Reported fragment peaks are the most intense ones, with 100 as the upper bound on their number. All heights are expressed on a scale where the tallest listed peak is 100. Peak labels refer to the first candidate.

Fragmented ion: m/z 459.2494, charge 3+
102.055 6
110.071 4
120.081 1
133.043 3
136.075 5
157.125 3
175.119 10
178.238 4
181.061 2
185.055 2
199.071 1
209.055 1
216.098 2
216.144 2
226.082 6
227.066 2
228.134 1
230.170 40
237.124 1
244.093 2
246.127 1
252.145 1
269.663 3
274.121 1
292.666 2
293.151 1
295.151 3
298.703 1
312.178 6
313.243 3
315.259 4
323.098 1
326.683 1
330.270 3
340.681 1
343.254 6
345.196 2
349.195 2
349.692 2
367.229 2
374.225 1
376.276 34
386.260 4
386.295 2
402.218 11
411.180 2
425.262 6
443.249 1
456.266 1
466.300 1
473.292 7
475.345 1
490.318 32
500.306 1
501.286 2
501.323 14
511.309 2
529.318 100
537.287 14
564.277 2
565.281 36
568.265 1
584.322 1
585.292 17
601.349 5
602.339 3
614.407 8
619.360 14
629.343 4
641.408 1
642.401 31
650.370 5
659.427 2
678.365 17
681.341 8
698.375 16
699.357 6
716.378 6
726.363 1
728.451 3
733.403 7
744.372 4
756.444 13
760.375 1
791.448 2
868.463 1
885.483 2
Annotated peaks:
ion	m/z
tag ion	230.170
b3	565.281
y4	585.292
b4	678.365
y5	698.375
a3	537.287
b2	402.218
y1	175.119
y3	425.262
y2	312.178
a4	650.370
Y immonium	136.075
H immonium	110.071
y2-17	295.151
C(cam) immonium	133.043
b5	791.448
y5^2+	349.692
int. C[Carbamidomethyl]LH	411.180
b1	345.196
y4^2+	293.151
y4-17	568.265
a2	374.225
Possible sequences:
  [TMT6plex]-DGYILC[Carbamidomethyl]LHR (99%)
Formula: C58[13C]4H99N16[15N]O16S; Calculated mass: 1374.7281 Da; Bond coverage: 8 of 8; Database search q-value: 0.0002; Source protein: Lipase A, lysosomal acid type (LIPA, A0ABI7WC50); Residues: 183-191; Observed mass: 1374.726 Da; Order not shown by the fragments: none

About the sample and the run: Taxonomy: Felis catus. Experimental condition: material: kidney medulla. Peptides were generated by digestion with trypsin. Instrument used: Orbitrap Fusion Lumos.